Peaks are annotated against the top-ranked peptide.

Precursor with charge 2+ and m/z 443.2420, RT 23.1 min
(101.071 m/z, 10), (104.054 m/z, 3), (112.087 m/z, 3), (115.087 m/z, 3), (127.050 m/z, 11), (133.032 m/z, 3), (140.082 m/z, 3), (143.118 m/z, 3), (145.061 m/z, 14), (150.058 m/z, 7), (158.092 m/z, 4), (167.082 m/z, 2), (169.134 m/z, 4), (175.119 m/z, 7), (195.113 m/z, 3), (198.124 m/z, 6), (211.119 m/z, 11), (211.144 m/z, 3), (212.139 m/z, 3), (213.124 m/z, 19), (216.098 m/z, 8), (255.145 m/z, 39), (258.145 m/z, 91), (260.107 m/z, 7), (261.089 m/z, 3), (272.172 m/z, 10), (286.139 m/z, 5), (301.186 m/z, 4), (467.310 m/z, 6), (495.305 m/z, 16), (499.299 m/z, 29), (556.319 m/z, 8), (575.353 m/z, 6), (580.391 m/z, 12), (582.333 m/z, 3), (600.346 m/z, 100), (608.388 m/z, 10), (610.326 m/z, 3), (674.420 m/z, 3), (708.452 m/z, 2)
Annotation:
175.119  y1
272.172  y2
499.299  y5
600.346  y6
286.139  b2
158.092  y1-NH3
255.145  y2-NH3
582.333  y6-H2O
145.061  a1
258.145  a2
211.144  int(LP)
216.098  int(TGG)
112.087  immonium R-NH3
Sequence: (cam)-DITGGLPR
Confidence in the match: toss-up, 60%
Observed mass: 884.469 Da

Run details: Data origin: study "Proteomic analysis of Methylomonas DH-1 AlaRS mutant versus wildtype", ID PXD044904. The sample analysed here came from Methylomonas sp. Sample conditions: strain: DH-1; material: cells; medium: nitrate mineral salts medium with 20% methane. Digestion: trypsin. Measured on Q Exactive Plus (HCD).